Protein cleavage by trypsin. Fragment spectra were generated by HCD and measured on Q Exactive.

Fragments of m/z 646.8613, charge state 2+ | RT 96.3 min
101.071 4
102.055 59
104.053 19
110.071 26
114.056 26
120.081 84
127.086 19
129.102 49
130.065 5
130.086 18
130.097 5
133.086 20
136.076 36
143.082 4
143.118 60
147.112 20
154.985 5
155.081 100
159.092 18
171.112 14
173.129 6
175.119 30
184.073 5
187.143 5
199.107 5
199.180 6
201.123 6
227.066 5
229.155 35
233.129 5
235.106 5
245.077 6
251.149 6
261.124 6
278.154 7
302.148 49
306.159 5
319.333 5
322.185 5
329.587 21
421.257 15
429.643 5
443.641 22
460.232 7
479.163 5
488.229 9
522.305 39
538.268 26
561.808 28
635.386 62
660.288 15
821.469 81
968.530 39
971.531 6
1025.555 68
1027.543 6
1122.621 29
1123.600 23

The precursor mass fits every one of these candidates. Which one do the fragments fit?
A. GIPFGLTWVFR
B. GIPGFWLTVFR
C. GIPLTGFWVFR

Answer: B, GIPGFWLTVFR. Matching the b and y ions to the spectrum gives 9 for A, 12 for B and 8 for C.

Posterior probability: 99%
Fragment annotation: 155.081 -> int. PG; 120.081 -> imm F; 821.469 -> y6; 1025.555 -> y8; 635.386 -> y5; 143.118 -> a2; 302.148 -> int. PGF; 968.530 -> y7; 522.305 -> y4; 175.119 -> y1; 1122.621 -> y9; 561.808 -> y9²⁺; 127.086 -> int. PG-CO; 159.092 -> imm W; 421.257 -> y3; 171.112 -> b2; 488.229 -> int. PGFW; 201.123 -> int. TV; 971.531 -> b9; 173.129 -> int. TV-CO; 322.185 -> y2